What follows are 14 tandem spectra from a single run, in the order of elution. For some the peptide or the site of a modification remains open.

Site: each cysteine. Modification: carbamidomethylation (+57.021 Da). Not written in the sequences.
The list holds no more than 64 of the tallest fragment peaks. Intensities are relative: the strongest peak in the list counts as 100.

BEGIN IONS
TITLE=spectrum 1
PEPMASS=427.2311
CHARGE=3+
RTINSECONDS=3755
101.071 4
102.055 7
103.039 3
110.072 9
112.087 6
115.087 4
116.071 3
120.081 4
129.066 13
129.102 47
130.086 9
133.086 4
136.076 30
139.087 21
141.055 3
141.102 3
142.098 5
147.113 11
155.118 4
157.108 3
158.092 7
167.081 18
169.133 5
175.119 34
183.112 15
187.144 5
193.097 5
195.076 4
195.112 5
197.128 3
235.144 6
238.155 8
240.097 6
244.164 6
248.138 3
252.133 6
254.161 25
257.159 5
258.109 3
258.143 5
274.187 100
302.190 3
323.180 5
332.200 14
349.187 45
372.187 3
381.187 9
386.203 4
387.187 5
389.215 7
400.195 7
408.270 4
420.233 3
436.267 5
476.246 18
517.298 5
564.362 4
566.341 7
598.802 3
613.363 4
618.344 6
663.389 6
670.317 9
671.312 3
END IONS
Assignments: 147.11 y1 +K, 517.30 y4 +LQE, 618.34 y5 +T, 254.16 b2 +RP, 129.10 y1-H2O, 130.09 y1-NH3, 258.14 y2-H2O, 386.20 y3-H2O, 387.19 y3-NH3, 323.18 b3-H3PO4, 436.27 b4-H3PO4, 564.36 b5-H3PO4, 101.07 immonium Q, 102.06 immonium E, 112.09 immonium R-NH3
Rank 1: RPS[+79.9663]LKTLQEK (very likely, 90%)
Molecular formula: C52H95N16O19P
Calculated monoisotopic mass: 1278.6697 Da
Order not fixed by the main ion series: R1-P2, S3-K5, L7-E9

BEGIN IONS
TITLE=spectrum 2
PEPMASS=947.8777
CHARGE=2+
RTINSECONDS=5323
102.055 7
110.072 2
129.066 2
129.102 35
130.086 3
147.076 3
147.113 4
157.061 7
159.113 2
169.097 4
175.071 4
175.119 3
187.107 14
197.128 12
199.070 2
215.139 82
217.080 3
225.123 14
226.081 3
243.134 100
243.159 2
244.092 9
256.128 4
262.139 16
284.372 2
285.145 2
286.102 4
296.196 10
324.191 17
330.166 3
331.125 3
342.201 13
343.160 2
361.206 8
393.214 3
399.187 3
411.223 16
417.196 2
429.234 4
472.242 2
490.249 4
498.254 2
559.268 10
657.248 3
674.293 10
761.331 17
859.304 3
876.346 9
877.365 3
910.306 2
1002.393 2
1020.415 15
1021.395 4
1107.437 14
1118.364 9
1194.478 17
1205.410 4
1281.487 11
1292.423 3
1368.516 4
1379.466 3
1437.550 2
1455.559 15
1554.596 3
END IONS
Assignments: 147.11 y1 +K, 262.14 y2 +D, 361.21 y3 +V, 490.25 y4 +E, 657.25 y5 +S[+79.9663], 859.30 y7 +SD, 1205.41 y11, 243.13 b2 +EL, 342.20 b3 +V, 429.23 b4 +S, 129.10 y1-H2O, 130.09 y1-NH3, 472.24 y4-H2O, 559.27 y5-H3PO4, 674.29 y6-H3PO4, 761.33 y7-H3PO4, 1020.42 y10-H3PO4, 1107.44 y11-H3PO4, 1194.48 y12-H3PO4, 1455.56 y15-H3PO4, 225.12 b2-H2O, 324.19 b3-H2O, 411.22 b4-H2O, 498.25 b5-H2O, 102.06 a1, 215.14 a2, 147.08 internal SS-CO, 157.06 internal SS-H2O, 159.11 internal VS-CO, 169.10 internal VS-H2O, 175.07 internal SS, 187.11 internal VS
Rank 1: ELVSSSSSGSDSDS[+79.9663]EVDK (near certain, 99%)
Molecular formula: C70H116N19O40P
Calculated monoisotopic mass: 1893.7365 Da
Order not fixed by the main ion series: E1-L2, S8-D11, S12-D13

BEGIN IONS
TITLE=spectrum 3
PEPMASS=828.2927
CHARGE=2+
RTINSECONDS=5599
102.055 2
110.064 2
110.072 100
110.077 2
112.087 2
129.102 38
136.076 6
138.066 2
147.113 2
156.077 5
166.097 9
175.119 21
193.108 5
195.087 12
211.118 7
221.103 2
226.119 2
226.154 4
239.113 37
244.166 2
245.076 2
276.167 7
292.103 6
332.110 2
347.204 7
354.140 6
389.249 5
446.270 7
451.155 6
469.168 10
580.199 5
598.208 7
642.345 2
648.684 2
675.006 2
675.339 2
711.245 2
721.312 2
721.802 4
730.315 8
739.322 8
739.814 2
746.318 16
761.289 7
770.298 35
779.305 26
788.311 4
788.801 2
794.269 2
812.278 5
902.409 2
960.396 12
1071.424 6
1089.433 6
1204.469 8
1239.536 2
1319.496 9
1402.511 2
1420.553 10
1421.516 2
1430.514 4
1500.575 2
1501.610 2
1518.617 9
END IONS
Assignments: 175.12 y1 +R, 276.17 y2 +T, 347.20 y3 +A, 446.27 y4 +V, 746.32 y6 +GY[+79.9663], 239.11 b2 +HT, 354.14 b3 +D, 469.17 b4 +D, 598.21 b5 +E, 960.40 y8-H3PO4, 1089.43 y9-H3PO4, 1204.47 y10-H3PO4, 1319.50 y11-H3PO4, 1420.55 y12-H3PO4, 221.10 b2-H2O, 451.16 b4-H2O, 580.20 b5-H2O, 711.25 b6-H2O, 812.28 b7-H3PO4, 211.12 a2, 779.31 p-H3PO4^2+, 245.08 internal DE, 332.11 internal TDD, 102.06 immonium E, 110.07 immonium H, 112.09 immonium R-NH3, 136.08 immonium Y
Rank 1: HTDDEMT[+79.9663]GY[+79.9663]VATR (near certain, 99%)
Molecular formula: C61H96N18O30P2S
Calculated monoisotopic mass: 1654.5736 Da
Order not fixed by the main ion series: H1-T2, M6-T7, G8-Y9

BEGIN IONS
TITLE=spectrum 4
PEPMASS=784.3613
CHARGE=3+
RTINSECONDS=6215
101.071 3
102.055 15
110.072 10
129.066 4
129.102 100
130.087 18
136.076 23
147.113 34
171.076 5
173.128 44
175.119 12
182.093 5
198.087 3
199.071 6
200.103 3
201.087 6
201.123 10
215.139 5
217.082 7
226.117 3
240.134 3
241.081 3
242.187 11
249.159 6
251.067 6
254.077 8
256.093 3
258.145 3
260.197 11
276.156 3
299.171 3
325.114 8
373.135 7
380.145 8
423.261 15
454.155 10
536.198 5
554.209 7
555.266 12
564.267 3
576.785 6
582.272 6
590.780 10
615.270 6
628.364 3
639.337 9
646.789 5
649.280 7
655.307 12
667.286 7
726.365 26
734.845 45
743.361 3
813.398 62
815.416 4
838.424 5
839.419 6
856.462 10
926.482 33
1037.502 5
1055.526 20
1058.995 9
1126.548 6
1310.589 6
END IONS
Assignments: 147.11 y1 +K, 260.20 y2 +I, 423.26 y3 +Y, 639.34 y5 +SE, 726.37 y6 +S, 813.40 y7 +S, 926.48 y8 +L, 1055.53 y9 +E, 242.19 b2 +LK, 129.10 y1-H2O, 130.09 y1-NH3, 839.42 b7-NH3, 564.27 b10-H3PO4^2+, 173.13 internal LS-CO, 199.07 internal ES-H2O, 201.09 internal AE, 201.12 internal LS, 217.08 internal ES, 380.15 internal SEY, 101.07 immonium Q, 102.06 immonium E, 136.08 immonium Y
Rank 1: LKKDNQESS[+79.9663]DAELSSSEYIK (toss-up, 55%); LKKDNQES[+79.9663]SDAELSSSEYIK (toss-up, 45%)

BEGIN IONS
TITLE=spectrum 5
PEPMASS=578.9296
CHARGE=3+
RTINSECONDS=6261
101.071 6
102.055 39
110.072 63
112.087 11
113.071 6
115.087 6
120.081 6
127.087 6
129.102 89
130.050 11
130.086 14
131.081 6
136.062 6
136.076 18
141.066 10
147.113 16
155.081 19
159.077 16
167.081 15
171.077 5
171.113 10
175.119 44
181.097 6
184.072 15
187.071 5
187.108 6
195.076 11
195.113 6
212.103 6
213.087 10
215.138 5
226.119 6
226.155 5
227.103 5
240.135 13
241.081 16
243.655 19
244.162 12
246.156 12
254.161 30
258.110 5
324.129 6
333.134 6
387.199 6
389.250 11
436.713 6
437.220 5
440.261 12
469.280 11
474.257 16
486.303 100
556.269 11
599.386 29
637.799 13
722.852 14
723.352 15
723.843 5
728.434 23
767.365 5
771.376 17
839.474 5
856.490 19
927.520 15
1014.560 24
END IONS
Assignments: 175.12 y1 +R, 389.25 y3 +TI, 486.30 y4 +P, 243.66 y4^2+, 599.39 y5 +L, 728.43 y6 +E, 856.49 y7 +Q, 927.52 y8 +A, 1014.56 y9 +S, 469.28 y4-NH3, 184.07 b2-H3PO4, 101.07 immonium Q, 102.06 immonium E, 110.07 immonium H, 112.09 immonium R-NH3
Rank 1: NS[+79.9663]TGSGHSAQELPTIR (toss-up, 45%); NSTGS[+79.9663]GHSAQELPTIR (long shot, 35%); NST[+79.9663]GSGHSAQELPTIR (long shot, 15%)

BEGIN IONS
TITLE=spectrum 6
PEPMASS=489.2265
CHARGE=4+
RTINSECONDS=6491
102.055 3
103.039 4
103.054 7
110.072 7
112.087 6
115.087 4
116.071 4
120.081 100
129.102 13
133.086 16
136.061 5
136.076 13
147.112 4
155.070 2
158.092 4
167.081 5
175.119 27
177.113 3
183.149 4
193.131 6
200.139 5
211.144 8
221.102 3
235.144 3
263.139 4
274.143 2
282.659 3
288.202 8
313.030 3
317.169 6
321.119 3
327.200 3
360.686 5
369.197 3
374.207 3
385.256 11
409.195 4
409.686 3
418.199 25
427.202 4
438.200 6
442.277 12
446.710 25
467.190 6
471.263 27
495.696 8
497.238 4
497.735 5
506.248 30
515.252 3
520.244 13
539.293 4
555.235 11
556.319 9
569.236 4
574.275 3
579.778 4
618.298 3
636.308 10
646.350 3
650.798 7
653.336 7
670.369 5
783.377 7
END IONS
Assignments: 175.12 y1 +R, 288.20 y2 +L, 385.26 y3 +P, 193.13 y3^2+, 442.28 y4 +G, 556.32 y5 +N, 670.37 y6 +N, 282.66 b4^2+, 467.19 b7^2+ +S[+79.9663]SD, 495.70 b8^2+ +G, 569.24 b9^2+ +F, 158.09 y1-NH3, 539.29 y5-NH3, 653.34 y6-NH3, 274.14 b4-NH3^2+, 317.17 b5-H3PO4^2+, 360.69 b6-H3PO4^2+, 418.20 b7-H3PO4^2+, 446.71 b8-H3PO4^2+, 520.24 b9-H3PO4^2+, 650.80 b11-H3PO4^2+, 183.15 internal PL-CO, 211.14 internal PL, 110.07 immonium H, 112.09 immonium R-NH3, 120.08 immonium F
Rank 1: RRHNS[+79.9663]SDGFFNNGPLR (very likely, 85%); RRHNSS[+79.9663]DGFFNNGPLR (long shot, 15%)
Molecular formula: C79H121N30O27P
Calculated monoisotopic mass: 1952.8755 Da
Order not fixed by the main ion series: R1-N4, S5-D7

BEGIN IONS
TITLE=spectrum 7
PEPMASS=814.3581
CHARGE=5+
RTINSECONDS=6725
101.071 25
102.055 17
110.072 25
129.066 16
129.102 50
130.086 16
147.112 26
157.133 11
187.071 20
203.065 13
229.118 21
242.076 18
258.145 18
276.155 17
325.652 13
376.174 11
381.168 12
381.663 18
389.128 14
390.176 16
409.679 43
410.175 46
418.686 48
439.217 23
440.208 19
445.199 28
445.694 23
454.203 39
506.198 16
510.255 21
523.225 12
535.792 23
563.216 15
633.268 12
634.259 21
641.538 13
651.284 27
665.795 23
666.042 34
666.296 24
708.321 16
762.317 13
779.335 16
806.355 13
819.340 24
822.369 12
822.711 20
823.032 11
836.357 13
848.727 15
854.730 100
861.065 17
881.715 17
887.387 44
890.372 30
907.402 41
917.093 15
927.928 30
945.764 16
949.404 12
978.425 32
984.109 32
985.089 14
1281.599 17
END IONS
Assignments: 147.11 y1 +K, 276.16 y2 +E, 439.22 y3 +Y, 510.26 y4 +A, 535.79 y9^2+, 927.93 y16^2+, 887.39 y22^3+, 949.40 y24^3+ +GE, 978.43 y25^3+ +S, 523.23 b4, 651.28 b6 +GA, 779.34 b7 +Q, 390.18 b7^2+, 836.36 b8 +G, 418.69 b8^2+, 907.40 b9 +A, 454.20 b9^2+, 129.10 y1-H2O, 130.09 y1-NH3, 258.15 y2-H2O, 1281.60 y22-H3PO4^2+, 376.17 b3-H2O, 506.20 b4-NH3, 563.22 b5-NH3, 633.27 b6-H2O, 634.26 b6-NH3, 762.32 b7-NH3, 381.17 b7-H2O^2+, 381.66 b7-NH3^2+, 819.34 b8-NH3, 409.68 b8-H2O^2+, 410.18 b8-NH3^2+, 890.37 b9-NH3, 445.20 b9-H2O^2+, 445.69 b9-NH3^2+, 101.07 a1, 129.07 internal GA, 187.07 internal EG, 203.07 internal DS, 229.12 internal LD, 389.13 internal DSGE, 102.06 immonium E, 110.07 immonium H
Rank 1: QQHEGAQGALDSGEPPQCRS[+79.9663]PEGEQEDRPGLHAYEK (very likely, 85%); QQHEGAQGALDS[+79.9663]GEPPQCRSPEGEQEDRPGLHAYEK (long shot, 5%)
Molecular formula: C164H252N53O65PS
Calculated monoisotopic mass: 4066.7501 Da
Order not fixed by the main ion series: Q1-E4, G5-A6, L10-D11, G13-E14, P15-S20, P21-D27, R28-H32

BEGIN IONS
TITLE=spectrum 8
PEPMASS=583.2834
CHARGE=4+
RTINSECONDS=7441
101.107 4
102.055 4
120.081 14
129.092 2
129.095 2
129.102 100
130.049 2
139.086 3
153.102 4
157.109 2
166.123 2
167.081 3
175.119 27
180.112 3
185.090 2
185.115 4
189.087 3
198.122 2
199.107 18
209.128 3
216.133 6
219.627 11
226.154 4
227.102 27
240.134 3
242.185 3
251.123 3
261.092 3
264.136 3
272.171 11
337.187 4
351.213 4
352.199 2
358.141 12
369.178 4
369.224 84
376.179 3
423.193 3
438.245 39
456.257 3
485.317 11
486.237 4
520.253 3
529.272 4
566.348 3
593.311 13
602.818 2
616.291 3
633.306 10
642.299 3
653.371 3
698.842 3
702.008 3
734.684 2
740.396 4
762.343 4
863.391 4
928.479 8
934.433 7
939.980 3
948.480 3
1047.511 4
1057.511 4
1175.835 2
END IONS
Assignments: 175.12 y1 +R, 272.17 y2 +P, 369.22 y3 +P, 185.12 y3^2+, 376.18 y6^2+ +SKS[+79.9663], 251.12 y6^3+, 642.30 y11^2+, 698.84 y12^2+ +I, 734.68 y19^3+, 226.15 b2 +KP, 486.24 b4 +EM, 633.31 b5 +F, 762.34 b6 +E, 863.39 b7 +T, 934.43 b8 +A, 1047.51 b9 +I, 157.11 y1-H2O, 351.21 y3-H2O, 352.20 y3-NH3, 438.25 y4-H3PO4, 219.63 y4-H3PO4^2+, 566.35 y5-H3PO4, 653.37 y6-H3PO4, 740.40 y7-H3PO4, 928.48 y9-H3PO4, 1057.51 y10-H3PO4, 529.27 y10-H3PO4^2+, 593.31 y11-H3PO4^2+, 209.13 b2-NH3, 337.19 b3-H2O, 423.19 b7-H2O^2+, 101.11 a1, 189.09 internal ST, 198.12 internal SK-H2O, 199.11 internal PE-CO, 216.13 internal SK, 227.10 internal PE, 242.19 internal IK, 358.14 internal PEM, 102.06 immonium E, 120.08 immonium F
Rank 1: KPEMFETAIKESTSSKS[+79.9663]PPR (very likely, 95%)
Molecular formula: C97H161N26O36PS
Calculated monoisotopic mass: 2329.1025 Da
Order not fixed by the main ion series: E3-M4, K10-S14, S15-S17

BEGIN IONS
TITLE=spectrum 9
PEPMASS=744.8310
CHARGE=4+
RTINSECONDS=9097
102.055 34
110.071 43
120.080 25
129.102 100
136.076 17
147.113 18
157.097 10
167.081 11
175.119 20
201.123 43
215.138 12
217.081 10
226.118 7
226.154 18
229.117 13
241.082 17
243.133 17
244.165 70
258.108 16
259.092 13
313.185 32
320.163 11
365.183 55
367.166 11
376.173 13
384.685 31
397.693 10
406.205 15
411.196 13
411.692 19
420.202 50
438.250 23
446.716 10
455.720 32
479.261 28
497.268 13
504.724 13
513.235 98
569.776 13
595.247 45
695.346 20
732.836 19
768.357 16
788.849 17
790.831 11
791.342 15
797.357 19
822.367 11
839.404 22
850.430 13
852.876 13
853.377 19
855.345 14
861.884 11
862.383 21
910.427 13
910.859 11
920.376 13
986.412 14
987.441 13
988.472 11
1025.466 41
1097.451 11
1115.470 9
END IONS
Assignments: 147.11 y1 +K, 244.17 y2 +P, 595.25 y5 +PSS[+79.9663], 790.83 y13^2+, 855.35 y14^2+ +E, 438.25 b4, 320.16 b6^2+ +NS, 768.36 b7 +E, 384.69 b7^2+, 839.40 b8 +A, 420.20 b8^2+, 910.43 b9 +A, 455.72 b9^2+, 1025.47 b10 +D, 513.24 b10^2+, 569.78 b11^2+ +L, 129.10 y1-H2O, 226.15 y2-H2O, 313.19 y3-H3PO4, 157.10 y3-H3PO4^2+, 497.27 y5-H3PO4, 910.86 y15-H2O^2+, 376.17 b7-NH3^2+, 822.37 b8-NH3, 411.20 b8-H2O^2+, 411.69 b8-NH3^2+, 446.72 b9-H2O^2+, 504.72 b10-NH3^2+, 201.12 internal DL-CO, 215.14 internal LE-CO, 217.08 internal SE, 229.12 internal DL, 241.08 internal EE-H2O, 243.13 internal LE, 258.11 internal AAD, 259.09 internal EE, 102.06 immonium E, 110.07 immonium H, 120.08 immonium F
Rank 1: KTAHNSEAADLEESFNEHELEPSS[+79.9663]PK (near certain, 98%)
Molecular formula: C122H187N34O51P
Calculated monoisotopic mass: 2975.2822 Da
Order not fixed by the main ion series: K1-H4, N5-S6, S14-E21, P22-S24

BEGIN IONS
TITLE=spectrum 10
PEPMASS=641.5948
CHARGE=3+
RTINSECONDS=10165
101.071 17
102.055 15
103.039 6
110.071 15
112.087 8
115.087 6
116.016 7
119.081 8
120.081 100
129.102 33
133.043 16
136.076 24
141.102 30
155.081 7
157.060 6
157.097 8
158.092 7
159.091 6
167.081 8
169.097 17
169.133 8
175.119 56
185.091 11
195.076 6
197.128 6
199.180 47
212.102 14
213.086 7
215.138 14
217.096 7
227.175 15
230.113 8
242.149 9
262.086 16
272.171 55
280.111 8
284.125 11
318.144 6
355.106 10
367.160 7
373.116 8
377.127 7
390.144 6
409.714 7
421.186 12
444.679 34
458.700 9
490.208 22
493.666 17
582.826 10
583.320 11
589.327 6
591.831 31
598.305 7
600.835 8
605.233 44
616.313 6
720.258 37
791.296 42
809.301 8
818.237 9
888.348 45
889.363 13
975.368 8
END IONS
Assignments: 175.12 y1 +R, 421.19 y3 +MD, 818.24 y6 +DDS[+79.9663], 493.67 y8^2+ +PA, 227.18 b2 +LL, 616.31 b5 +QTC, 158.09 y1-NH3, 490.21 y4-H3PO4, 605.23 y5-H3PO4, 720.26 y6-H3PO4, 791.30 y7-H3PO4, 888.35 y8-H3PO4, 444.68 y8-H3PO4^2+, 598.31 b5-H2O, 199.18 a2, 141.10 internal PA-CO, 157.10 internal SP-CO, 167.08 internal SP-H2O, 169.10 internal PA, 185.09 internal SP, 212.10 internal QT-H2O, 230.11 internal QT, 242.15 internal LQ, 262.09 internal TC, 284.13 internal PAD, 390.14 internal QTC, 101.07 immonium Q, 112.09 immonium R-NH3, 120.08 immonium F, 133.04 immonium C(cam)
Rank 1: LLQTCFSSPADDS[+79.9663]MDR (near certain, 99%)
Molecular formula: C75H120N21O32PS2
Calculated monoisotopic mass: 1921.7587 Da
Order not fixed by the main ion series: Q3-C5, F6-S8, P9-A10, D11-S13, M14-D15

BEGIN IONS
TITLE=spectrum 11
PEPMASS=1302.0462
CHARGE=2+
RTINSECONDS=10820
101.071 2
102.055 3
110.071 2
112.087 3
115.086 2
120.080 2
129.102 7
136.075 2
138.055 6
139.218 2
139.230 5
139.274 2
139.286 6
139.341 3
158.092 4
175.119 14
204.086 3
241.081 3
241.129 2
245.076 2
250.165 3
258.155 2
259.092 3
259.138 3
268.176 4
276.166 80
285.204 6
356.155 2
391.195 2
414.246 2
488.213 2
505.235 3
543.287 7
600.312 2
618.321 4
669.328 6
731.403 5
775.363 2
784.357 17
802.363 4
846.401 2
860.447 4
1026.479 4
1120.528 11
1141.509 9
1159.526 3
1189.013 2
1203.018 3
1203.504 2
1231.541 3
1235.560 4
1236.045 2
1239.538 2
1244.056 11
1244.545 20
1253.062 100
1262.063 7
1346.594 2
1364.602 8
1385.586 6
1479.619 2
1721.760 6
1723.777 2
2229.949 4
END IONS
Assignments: 175.12 y1 +R, 276.17 y2 +T, 391.20 y3 +D, 505.24 y4 +N, 618.32 y5 +L, 731.40 y6 +L, 860.45 y7 +E, 1120.53 y9 +ME, 1235.56 y10 +D, 1364.60 y11 +E, 1479.62 y12 +D, 1721.76 y14 +IE, 285.20 b2 +KR, 414.25 b3 +E, 543.29 b4 +E, 600.31 b5 +G, 158.09 y1-NH3, 258.16 y2-H2O, 259.14 y2-NH3, 488.21 y4-NH3, 1346.59 y11-H2O, 1189.01 y20-H3PO4^2+, 268.18 b2-NH3, 669.33 b6-H3PO4, 784.36 b7-H3PO4, 1026.48 b9-H3PO4, 1141.51 b10-H3PO4, 1385.59 b12-H3PO4, 2229.95 b19-H3PO4, 1253.06 p-H3PO4^2+, 241.08 internal EE-H2O, 245.08 internal ED, 259.09 internal EE, 102.06 immonium E, 112.09 immonium R-NH3
Rank 1: KREEGS[+79.9663]DIEDEDMEELLNDTR (near certain, 99%)
Molecular formula: C100H164N29O48PS
Calculated monoisotopic mass: 2602.0742 Da
Order not fixed by the main ion series: K1-R2, S6-D7, I8-E9, M13-E14

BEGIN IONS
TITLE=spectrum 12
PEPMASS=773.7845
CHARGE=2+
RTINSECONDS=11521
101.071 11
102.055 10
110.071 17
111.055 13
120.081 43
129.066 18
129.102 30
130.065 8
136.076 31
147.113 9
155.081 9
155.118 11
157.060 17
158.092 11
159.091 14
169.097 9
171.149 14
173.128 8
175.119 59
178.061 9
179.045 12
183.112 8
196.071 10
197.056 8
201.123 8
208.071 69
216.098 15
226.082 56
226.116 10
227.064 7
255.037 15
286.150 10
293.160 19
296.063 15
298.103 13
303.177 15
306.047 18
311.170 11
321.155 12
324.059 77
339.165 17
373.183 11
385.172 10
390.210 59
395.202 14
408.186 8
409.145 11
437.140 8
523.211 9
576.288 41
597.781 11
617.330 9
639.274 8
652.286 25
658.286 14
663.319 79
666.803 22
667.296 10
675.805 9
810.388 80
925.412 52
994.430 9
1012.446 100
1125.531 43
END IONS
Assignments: 175.12 y1 +R, 303.18 y2 +Q, 390.21 y3 +S, 576.29 y4 +W, 663.32 y5 +S, 810.39 y6 +F, 925.41 y7 +D, 1012.45 y8 +S, 1125.53 y9 +L, 255.04 b2 +SS[+79.9663], 158.09 y1-NH3, 286.15 y2-NH3, 373.18 y3-NH3, 994.43 y8-H2O, 597.78 y10-H3PO4^2+, 157.06 b2-H3PO4, 324.06 b3-H3PO4, 437.14 b4-H3PO4, 173.13 internal LS-CO, 183.11 internal LS-H2O, 201.12 internal LS, 216.10 internal SQ, 101.07 immonium Q, 120.08 immonium F, 159.09 immonium W
Rank 1: SS[+79.9663]S[+79.9663]LSDFSWSQR (likely, 75%); S[+79.9663]SS[+79.9663]LSDFSWSQR (long shot, 20%)

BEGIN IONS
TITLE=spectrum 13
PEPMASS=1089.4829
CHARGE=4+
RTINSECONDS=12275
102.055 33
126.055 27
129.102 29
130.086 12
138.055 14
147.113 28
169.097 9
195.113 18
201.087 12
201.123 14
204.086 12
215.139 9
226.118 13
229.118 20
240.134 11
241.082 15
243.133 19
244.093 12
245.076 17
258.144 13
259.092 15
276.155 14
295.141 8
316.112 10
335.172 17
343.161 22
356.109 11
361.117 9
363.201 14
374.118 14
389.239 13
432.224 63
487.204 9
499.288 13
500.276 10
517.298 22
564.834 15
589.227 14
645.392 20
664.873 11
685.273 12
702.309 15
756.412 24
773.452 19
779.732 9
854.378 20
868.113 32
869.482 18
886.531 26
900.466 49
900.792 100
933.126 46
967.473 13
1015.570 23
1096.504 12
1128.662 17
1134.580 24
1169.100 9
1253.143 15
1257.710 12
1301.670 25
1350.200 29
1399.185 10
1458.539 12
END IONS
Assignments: 147.11 y1 +K, 276.16 y2 +E, 389.24 y3 +L, 517.30 y4 +Q, 645.39 y5 +K, 773.45 y6 +Q, 886.53 y7 +L, 1015.57 y8 +E, 1128.66 y9 +L, 564.83 y9^2+, 1257.71 y10 +E, 664.87 y11^2+ +A, 1134.58 y19^2+, 229.12 b2 +VE, 343.16 b3 +N, 129.10 y1-H2O, 130.09 y1-NH3, 258.14 y2-H2O, 499.29 y4-H2O, 500.28 y4-NH3, 1169.10 y20-H3PO4^2+, 201.12 a2, 226.12 internal GAP, 244.09 internal EGG, 316.11 internal EEG, 356.11 internal DEE-H2O, 363.20 internal APPP, 374.12 internal DEE, 487.20 internal LEED, 102.06 immonium E
Rank 1: VENM[+15.9949]DIS[+79.9663]DEEEGGAPPPGS[+79.9663]PQVLEEDEAELELQKQLEK (toss-up, 55%); VENMDIS[+79.9663]DEEEGGAPPP[+15.9949]GS[+79.9663]PQVLEEDEAELELQKQLEK (long shot, 30%)

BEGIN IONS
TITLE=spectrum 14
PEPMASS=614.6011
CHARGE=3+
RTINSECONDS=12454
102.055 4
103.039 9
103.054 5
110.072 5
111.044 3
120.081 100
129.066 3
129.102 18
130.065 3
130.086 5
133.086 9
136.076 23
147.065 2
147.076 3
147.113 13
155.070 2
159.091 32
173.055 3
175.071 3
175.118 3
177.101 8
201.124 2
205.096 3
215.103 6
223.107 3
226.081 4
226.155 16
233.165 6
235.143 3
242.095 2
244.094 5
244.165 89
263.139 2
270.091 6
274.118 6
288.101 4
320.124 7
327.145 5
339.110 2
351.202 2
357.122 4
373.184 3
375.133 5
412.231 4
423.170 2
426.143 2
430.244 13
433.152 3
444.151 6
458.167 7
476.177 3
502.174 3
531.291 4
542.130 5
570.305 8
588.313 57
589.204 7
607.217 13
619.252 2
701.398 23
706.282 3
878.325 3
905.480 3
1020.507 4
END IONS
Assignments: 147.11 y1 +K, 244.17 y2 +P, 430.24 y3 +W, 531.29 y4 +T, 588.31 y5 +G, 701.40 y6 +I, 351.20 y6^2+, 905.48 y8 +GF, 1020.51 y9 +D, 175.07 b2 +SS, 129.10 y1-H2O, 130.09 y1-NH3, 226.16 y2-H2O, 412.23 y3-H2O, 570.31 y5-H2O, 244.09 b3-H3PO4, 375.13 b4-H3PO4, 542.13 b5-H2O, 147.08 a2, 173.06 internal DG, 177.10 internal GF-CO, 205.10 internal GF, 215.10 internal VD, 235.14 internal YV-CO, 263.14 internal YV, 320.12 internal DGF, 120.08 immonium F, 136.08 immonium Y, 159.09 immonium W
Rank 1: SSS[+79.9663]MSYVDGFIGTWPK (likely, 70%); SSSMS[+79.9663]YVDGFIGTWPK (long shot, 15%); SS[+79.9663]SMSYVDGFIGTWPK (long shot, 5%); S[+79.9663]SSMSYVDGFIGTWPK (long shot, 5%)

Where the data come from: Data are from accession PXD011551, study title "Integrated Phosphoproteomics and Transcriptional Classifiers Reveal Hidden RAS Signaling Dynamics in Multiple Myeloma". The sample was prepared from Homo sapiens. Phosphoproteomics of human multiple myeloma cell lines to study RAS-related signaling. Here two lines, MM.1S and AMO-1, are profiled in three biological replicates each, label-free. Conditions of this sample: health: multiple myeloma; strain: AMO-1; extract: phosphopeptide enrichment (Fe3+-IMAC). Proteolysis: trypsin. The instrument was Q Exactive Plus, and the fragmentation method was HCD.